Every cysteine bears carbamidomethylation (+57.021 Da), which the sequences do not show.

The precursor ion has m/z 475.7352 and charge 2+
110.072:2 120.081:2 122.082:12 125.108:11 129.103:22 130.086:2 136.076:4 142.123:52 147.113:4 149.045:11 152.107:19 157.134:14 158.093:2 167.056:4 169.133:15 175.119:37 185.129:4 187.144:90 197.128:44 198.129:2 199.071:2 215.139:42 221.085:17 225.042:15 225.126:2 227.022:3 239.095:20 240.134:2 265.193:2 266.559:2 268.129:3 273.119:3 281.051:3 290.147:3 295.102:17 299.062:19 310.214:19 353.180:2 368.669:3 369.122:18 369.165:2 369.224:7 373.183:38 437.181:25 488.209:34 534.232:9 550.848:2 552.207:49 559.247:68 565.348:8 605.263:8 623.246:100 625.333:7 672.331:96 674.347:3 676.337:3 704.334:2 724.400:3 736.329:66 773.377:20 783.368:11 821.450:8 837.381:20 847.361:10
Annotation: {"y1 +R": 175.12, "y2 +D": 290.15, "y3 +M[+15.9949]": 437.18, "y4 +D": 552.21, "y5 +A": 623.25, "y6 +L": 736.33, "y6 2+": 368.67, "y7 +T": 837.38, "b2 +LT": 215.14, "y1-NH3": 158.09, "y2-NH3": 273.12, "y3-CH4SO": 373.18, "y4-CH4SO": 488.21, "y5-CH4SO": 559.25, "y6-CH4SO": 672.33, "y7-CH4SO": 773.38, "b2-H2O": 197.13, "b3-H2O": 310.21, "a2": 187.14, "internal-LA-CO": 157.13, "internal-LA": 185.13}
Best candidate: LTLADM[+15.9949]DR [confident]
Calculated monoisotopic mass: 949.4539 Da | Intensity explained: 68% | Backbone bonds with an ion: 7 of 7 | Order taken from the database: none

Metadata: Material from Homo sapiens was analysed. The digestion used trypsin. MS/MS fragmentation: HCD.